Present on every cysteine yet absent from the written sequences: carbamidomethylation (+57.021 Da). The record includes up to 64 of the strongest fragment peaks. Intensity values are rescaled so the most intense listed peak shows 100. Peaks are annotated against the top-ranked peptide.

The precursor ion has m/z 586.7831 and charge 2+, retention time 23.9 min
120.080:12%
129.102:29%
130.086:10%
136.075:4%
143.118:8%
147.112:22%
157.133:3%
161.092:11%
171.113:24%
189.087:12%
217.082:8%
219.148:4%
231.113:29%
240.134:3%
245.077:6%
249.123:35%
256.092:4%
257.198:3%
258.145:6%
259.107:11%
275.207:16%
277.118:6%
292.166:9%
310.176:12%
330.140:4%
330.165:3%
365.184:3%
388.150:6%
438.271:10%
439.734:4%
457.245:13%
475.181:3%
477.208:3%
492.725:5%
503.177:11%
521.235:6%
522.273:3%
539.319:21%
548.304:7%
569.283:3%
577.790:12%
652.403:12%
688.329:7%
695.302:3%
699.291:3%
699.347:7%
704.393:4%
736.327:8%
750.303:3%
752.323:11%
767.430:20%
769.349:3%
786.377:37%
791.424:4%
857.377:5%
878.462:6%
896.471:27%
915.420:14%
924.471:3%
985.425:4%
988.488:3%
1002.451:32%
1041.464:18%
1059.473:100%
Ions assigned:
- 147.112: y1 +K
- 310.176: y2 +Y
- 457.245: y3 +F
- 699.347: y5 +NQ
- 786.377: y6 +S
- 915.420: y7 +E
- 1002.451: y8 +S
- 1059.473: y9 +G
- 171.113: b2 +IG
- 258.145: b3 +S
- 129.102: y1-H2O
- 130.086: y1-NH3
- 292.166: y2-H2O
- 769.349: y6-NH3
- 985.425: y8-NH3
- 492.725: y8-H2O++
- 1041.464: y9-H2O
- 521.235: y9-H2O++
- 240.134: b3-H2O
- 699.291: b7-NH3
- 143.118: a2
- 189.087: internal SE-CO
- 217.082: internal SE
- 330.140: internal SNQ
- 477.208: internal SNQF
- 120.080: Imm-F
- 136.075: Imm-Y
Assignment: IGSESNQFYK
Confidence: 99%
Calculated mass: 1171.5510 Da; Precursor error: +0.6 ppm; Share of listed intensity explained: 55%; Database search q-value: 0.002; From protein: Uncharacterized protein (Fjoh_3953, A5FCV8); Position in protein: 73-82; Organism: Flavobacterium johnsoniae; Termini: one end was not made by the enzyme

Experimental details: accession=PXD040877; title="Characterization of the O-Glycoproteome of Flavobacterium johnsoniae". The origin of the sample is Flavobacterium johnsoniae UW101. Sample conditions: strain: UW101; extract: SDS-PAGE gel bands, trypsin digest. Proteins were digested with trypsin. Instrument: Orbitrap Fusion Lumos.